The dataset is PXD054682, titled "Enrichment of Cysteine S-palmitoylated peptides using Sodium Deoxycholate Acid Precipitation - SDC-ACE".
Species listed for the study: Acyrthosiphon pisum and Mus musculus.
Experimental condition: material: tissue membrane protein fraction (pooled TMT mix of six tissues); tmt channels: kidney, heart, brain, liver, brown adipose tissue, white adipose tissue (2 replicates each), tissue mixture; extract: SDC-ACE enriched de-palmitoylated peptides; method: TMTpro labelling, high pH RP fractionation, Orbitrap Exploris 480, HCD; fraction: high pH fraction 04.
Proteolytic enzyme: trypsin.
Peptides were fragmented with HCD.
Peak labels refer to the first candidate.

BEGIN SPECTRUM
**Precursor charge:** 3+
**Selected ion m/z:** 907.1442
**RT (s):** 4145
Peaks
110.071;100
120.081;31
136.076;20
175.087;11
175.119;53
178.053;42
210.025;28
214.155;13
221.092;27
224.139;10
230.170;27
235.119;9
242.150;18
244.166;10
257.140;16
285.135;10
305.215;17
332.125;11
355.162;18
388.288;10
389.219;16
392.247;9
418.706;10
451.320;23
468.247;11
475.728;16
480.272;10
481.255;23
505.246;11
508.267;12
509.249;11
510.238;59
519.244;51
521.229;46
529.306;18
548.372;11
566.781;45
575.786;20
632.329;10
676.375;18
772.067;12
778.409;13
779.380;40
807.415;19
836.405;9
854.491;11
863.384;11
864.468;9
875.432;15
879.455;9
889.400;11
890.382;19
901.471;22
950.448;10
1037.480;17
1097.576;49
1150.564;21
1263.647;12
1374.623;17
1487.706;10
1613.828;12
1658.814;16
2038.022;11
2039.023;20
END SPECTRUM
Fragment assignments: 110.071 -> H immonium, 175.119 -> y(1), 1097.576 -> y(17)(2+), 779.380 -> y(7), 120.081 -> F immonium, 901.471 -> prec-NH3(3+), 136.076 -> Y immonium, 807.415 -> y(12)(2+), 242.150 -> b(2), 355.162 -> int(PEQ), 305.215 -> whole tag, 389.219 -> b(3), 214.155 -> a(2), 508.267 -> b(4)-H2O, 1613.828 -> y(12), 509.249 -> b(4)-NH3, 468.247 -> int(PEQL), 224.139 -> b(2)-H2O
Proposed sequence: QLFHPEQLITGK[TMTpro]EDAANNYAR
Reliability: 90%
Close rivals: none
Mods: a TMTpro tag on K12
Molecular formula: C114[13C]7H188N32[15N]2O37
Theoretical neutral mass: 2718.4050 Da
Precursor mass error: +2.1 ppm
Intensity explained: 36%
Cleavages seen: 6 of 20
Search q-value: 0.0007
Stretches of unproven order: Q1-L2, P5-I9, T10-D14, A15-A20